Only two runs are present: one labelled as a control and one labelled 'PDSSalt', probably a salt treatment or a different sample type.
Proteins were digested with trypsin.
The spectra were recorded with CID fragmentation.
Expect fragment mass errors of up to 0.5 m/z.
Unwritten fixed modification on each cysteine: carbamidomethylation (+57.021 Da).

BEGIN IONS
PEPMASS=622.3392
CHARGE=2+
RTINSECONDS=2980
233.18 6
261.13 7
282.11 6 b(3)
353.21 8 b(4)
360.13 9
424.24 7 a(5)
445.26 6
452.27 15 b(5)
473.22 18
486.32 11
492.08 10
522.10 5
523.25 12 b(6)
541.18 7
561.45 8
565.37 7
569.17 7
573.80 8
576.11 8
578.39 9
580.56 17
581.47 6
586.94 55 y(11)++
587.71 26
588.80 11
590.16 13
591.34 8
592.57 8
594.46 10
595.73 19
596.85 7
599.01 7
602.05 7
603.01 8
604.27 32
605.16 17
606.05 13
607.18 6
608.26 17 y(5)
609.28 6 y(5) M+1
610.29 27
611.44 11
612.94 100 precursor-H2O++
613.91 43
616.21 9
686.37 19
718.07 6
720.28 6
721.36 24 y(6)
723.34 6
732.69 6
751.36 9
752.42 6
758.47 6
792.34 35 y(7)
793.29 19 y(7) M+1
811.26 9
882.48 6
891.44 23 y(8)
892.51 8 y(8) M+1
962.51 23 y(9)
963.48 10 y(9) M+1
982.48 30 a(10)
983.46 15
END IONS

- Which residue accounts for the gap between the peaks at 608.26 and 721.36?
  The peaks are 113.10 apart, matching leucine or isoleucine (L/I) with residue mass 113.08.

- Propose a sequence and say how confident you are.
  APIAVAINEMSK (confidence 99%)

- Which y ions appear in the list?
  y5, y6, y7, y8, y9 and y11.

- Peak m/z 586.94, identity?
  m/z 586.94 is due to y(11)++, that is, the last 11 residues (PIAVAINEMSK), charge 2+.

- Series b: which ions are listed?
  b3, b4, b5 and b6.